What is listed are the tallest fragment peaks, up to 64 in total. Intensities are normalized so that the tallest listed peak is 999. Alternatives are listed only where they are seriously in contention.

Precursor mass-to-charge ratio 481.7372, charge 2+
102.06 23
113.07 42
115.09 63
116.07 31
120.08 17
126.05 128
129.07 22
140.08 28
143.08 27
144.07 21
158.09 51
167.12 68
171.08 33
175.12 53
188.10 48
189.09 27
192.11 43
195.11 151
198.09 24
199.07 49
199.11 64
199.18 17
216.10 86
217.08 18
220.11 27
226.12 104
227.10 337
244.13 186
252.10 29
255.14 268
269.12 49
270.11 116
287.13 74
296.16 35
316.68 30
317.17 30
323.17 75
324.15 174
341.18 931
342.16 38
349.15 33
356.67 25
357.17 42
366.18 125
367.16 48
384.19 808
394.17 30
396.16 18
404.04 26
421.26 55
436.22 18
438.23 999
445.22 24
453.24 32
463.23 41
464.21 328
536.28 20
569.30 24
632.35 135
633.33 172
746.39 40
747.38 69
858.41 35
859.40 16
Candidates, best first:
- NGASDPFVR [low]
Observed mass: 961.460 Da
Annotated peaks:
- immonium F, 120.08
- y1-NH3, 158.09
- y1, 175.12
- y5(2+), 317.17
- y3, 421.26
- y5, 633.33

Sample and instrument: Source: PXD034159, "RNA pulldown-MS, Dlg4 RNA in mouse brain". Species of origin: Mus musculus. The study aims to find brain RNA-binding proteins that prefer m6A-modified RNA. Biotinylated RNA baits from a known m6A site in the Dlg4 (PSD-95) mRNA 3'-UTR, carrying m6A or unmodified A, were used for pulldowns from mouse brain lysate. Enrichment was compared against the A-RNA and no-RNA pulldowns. Adult mouse brain lysate incubated with 5'-biotin RNA probes (A or m6A) on streptavidin-agarose, washed, eluted with free biotin; LC-MS/MS on Q Exactive HF, some runs by MudPIT. The sample: material: brain lysate; extract: RNA pulldown eluate (biotin elution). Digested with trypsin. Instrument = Q Exactive HF.